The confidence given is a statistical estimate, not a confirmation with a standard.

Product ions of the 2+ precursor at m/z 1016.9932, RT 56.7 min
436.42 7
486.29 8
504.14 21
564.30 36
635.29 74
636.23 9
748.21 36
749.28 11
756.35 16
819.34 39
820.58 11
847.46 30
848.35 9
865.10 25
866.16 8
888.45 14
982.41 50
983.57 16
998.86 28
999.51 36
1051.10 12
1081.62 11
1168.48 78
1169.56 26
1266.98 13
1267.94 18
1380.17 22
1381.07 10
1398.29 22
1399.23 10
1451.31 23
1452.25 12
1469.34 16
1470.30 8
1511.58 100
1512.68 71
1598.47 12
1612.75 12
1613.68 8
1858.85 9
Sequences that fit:
* EQYTPFVSVYALAQC(cam)TR, high
Modified residues: carbamidomethylation on C15
Elemental formula: C91H137N23O28S
Calculated mass: 2031.9724 Da
Explained intensity: 71%
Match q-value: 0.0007
Observed mass: 2031.972 Da
Order not fixed by the main ion series: E1-Q2, P5-V7, C15-T16
Fragment matches: y3 (436.42), b4-H2O (504.14), y4 (564.30), y5 (635.29), y5 M+1 (636.23), y6 (748.21), y13²⁺ (756.35), y7 (819.34), b7-H2O (847.46), b7 (865.10), b7 M+1 (866.16), y15²⁺ (888.45), y8 (982.41), y8 M+1 (983.57), y9 (1081.62), y10 (1168.48), y10 M+1 (1169.56), y13 (1511.58), y13 M+1 (1512.68), y14 (1612.75), y14 M+1 (1613.68), b16 (1858.85)

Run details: Source organism: Oryza sativa. Conditions of this sample: material: undifferentiated cultured cells; extract: tryptic digest; fraction: SCX flow-through. The proteins underwent trypsin digestion. The peptide ions were fragmented by CID; the mass spectrometer was LTQ Orbitrap. Fragments were measured at unit resolution, so match them within 0.5 m/z.